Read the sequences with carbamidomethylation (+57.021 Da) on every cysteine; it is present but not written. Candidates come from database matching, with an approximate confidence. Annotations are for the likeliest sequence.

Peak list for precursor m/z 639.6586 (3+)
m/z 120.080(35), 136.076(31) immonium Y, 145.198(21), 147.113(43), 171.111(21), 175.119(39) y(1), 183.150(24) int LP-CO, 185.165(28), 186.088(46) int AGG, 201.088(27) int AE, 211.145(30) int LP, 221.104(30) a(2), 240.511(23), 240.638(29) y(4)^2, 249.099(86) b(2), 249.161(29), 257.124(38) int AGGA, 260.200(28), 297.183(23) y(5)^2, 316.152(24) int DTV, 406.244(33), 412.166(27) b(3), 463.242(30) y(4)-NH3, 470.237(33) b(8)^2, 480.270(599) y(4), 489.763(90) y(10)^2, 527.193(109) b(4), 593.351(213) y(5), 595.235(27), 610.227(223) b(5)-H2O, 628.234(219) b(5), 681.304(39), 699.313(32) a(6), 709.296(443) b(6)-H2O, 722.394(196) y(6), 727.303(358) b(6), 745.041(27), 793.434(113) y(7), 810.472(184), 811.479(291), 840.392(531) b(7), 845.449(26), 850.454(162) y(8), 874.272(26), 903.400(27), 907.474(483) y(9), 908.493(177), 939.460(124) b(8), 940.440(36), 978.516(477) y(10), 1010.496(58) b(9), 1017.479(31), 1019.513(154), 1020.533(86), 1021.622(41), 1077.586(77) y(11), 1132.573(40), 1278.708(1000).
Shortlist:
#1 (pyro)-QHYDTVLVAGGAELPAHR - confident
Precursor error: -0.0 ppm
Explained intensity: 67%
Cleavages seen: 14 of 17
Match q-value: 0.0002
From protein: Kelch-like protein diablo (LOC113493712, A0A7E5VGR5)
Location: 50-67
Taxon: Trichoplusia ni
Stretches of unproven order: Q1-H2, P15-H17

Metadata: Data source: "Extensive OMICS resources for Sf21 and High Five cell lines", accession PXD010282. Species in the dataset: Spodoptera frugiperda and Trichoplusia ni. Experimental condition: strain: High Five; material: cells; extract: tryptic peptides, high pH reversed-phase prefractionated; method: MaxQuant Andromeda peak list, HCD FTMS. Proteins were digested with trypsin. Charge deconvolution was applied to those fragments whose charge was readable.